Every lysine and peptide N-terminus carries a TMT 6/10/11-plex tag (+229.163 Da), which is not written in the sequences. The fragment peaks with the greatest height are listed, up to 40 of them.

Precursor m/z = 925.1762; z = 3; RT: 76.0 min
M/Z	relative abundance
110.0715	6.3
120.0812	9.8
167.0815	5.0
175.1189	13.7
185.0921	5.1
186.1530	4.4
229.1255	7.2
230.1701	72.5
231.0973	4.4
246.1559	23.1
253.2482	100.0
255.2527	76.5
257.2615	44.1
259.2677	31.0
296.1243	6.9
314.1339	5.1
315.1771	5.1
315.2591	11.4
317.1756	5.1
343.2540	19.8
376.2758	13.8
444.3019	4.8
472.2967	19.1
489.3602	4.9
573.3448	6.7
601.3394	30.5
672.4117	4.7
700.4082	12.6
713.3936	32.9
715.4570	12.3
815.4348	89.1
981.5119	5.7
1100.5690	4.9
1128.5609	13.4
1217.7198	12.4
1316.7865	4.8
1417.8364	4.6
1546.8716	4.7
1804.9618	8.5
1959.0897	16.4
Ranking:
#1 LEEVDPSEVETVFKPLGAEAR [99%]
Modifications: only the fixed ones; Precursor mass error: +4.2 ppm; Explained intensity: 58%; Backbone bonds with an ion: 13 of 20; From protein: 3-hydroxyisobutyryl-CoA hydrolase (KIW84_070375, A0A9D4VHU9); Location: 408-428; Protein's organism: Pisum sativum; Precursor neutral mass: 2772.507 Da; Residues the ladder does not order: P6-E8, F13-K14, P15-E19
Interpreted peaks: {"175.1189": "y1", "246.1559": "y2", "713.3936": "y7", "1217.7198": "y9", "1316.7865": "y10", "1417.8364": "y11", "1546.8716": "y12", "1959.0897": "y16", "343.2540": "b1", "472.2967": "b2", "601.3394": "b3", "700.4082": "b4", "815.4348": "b5", "1128.5609": "b8", "981.5119": "b7-H2O", "315.2591": "a1", "444.3019": "a2", "573.3448": "a3", "672.4117": "a4", "1100.5690": "a8", "167.0815": "int PS-H2O", "185.0921": "int PS", "231.0973": "int ET", "296.1243": "int PSE-H2O", "314.1339": "int PSE", "120.0812": "F immonium", "230.1701": "intact tag"}

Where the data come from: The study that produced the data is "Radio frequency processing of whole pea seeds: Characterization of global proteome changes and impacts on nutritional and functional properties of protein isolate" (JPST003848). Organism of origin: Lathyrus oleraceus subsp. oleraceus. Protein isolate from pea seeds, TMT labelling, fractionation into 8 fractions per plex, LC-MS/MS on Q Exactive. Recorded for this sample: material: seed protein isolate. Proteins were digested with trypsin. What were the spectra measured on? Q Exactive.